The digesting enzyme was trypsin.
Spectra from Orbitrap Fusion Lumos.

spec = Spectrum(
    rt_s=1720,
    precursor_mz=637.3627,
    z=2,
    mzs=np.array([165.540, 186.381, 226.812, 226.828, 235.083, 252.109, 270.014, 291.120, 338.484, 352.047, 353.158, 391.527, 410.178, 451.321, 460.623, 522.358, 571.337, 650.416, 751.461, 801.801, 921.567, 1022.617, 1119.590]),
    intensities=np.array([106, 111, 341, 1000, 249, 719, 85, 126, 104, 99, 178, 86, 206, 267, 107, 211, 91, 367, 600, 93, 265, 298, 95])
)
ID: NHTGITGAAK(+304.21)
Confidence: confident, 99%
Calculated mass: 1272.7111 Da
Explained intensity: 59%
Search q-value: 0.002
Source protein: Uncharacterized protein (Bd1956, Q6MLQ1)
Residues: 51-60
Species: Bdellovibrio bacteriovorus
Measured neutral mass: 1272.711 Da
Residues whose order the peaks leave open: N1-H2, G7-A8
Assigned peaks:
m/z 235.083: b2-NH3
m/z 252.109: b2
m/z 353.158: b3
m/z 410.178: b4
m/z 451.321: y1
m/z 522.358: y2
m/z 571.337: y9-H2O++
m/z 650.416: y4
m/z 751.461: y5
m/z 921.567: y7
m/z 1022.617: y8